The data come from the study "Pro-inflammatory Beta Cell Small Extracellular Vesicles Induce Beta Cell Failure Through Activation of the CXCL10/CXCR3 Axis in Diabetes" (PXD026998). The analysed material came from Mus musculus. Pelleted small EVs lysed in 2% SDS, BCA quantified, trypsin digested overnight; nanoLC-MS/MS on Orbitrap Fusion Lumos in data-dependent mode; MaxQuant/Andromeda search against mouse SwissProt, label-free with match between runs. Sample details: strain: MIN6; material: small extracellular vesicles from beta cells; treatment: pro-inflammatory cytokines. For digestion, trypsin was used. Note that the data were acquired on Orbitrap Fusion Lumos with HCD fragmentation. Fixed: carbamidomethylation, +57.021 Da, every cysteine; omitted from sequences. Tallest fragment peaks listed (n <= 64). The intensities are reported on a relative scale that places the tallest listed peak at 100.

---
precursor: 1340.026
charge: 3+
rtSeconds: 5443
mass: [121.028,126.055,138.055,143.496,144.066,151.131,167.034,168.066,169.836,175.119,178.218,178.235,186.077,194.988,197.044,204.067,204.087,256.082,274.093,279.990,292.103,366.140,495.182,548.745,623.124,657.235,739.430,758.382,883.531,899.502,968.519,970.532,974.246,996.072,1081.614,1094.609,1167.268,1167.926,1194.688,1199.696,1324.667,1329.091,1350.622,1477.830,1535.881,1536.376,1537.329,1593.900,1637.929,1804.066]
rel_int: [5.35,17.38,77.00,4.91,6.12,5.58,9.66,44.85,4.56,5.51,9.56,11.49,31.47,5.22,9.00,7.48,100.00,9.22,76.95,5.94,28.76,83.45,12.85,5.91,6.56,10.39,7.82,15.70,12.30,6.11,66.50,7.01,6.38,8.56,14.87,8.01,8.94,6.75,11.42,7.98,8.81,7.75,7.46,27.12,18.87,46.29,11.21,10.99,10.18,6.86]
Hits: unidentified
Observed mass: 4017.056 Da